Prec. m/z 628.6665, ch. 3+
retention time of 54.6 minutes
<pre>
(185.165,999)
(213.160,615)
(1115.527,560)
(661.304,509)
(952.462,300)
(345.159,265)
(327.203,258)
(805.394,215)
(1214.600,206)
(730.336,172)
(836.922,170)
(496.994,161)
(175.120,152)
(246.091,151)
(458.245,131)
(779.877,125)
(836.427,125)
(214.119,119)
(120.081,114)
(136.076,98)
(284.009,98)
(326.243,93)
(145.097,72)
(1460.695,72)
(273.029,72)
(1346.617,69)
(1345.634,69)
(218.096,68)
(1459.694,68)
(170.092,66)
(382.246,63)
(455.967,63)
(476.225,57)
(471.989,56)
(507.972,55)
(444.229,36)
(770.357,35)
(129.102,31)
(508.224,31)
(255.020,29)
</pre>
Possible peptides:
* LVLVNMVYFKGQW[Oxidation]DR (confidence 75%)
* LVLVNM[Oxidation]VYFKGQWDR (confidence 25%)
Localization is not certain.
Protein's organism: Homo sapiens
Peak assignments (first sequence): Imm-F 120.081; Imm-Y 136.076; y1 175.120; a2 185.165; b2 213.160; int(VN) 214.119; int(NM-CO) 218.096; int(NM) 246.091; b3 326.243; int(LVN) 327.203; int(VNM) 345.159; int(VNMV) 444.229; int(LVNM) 458.245; int(NMVY) 508.224; y11++ 730.336; y12++ 779.877; y6 805.394; y13++ 836.427; y13++ iso1 836.922; y7 952.462; y8 1115.527; y9 1214.600; y10 1345.634; y11 1459.694; y11 iso1 1460.695

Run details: Sample from Homo sapiens. Proteolytic enzyme: trypsin. Fragmentation | HCD.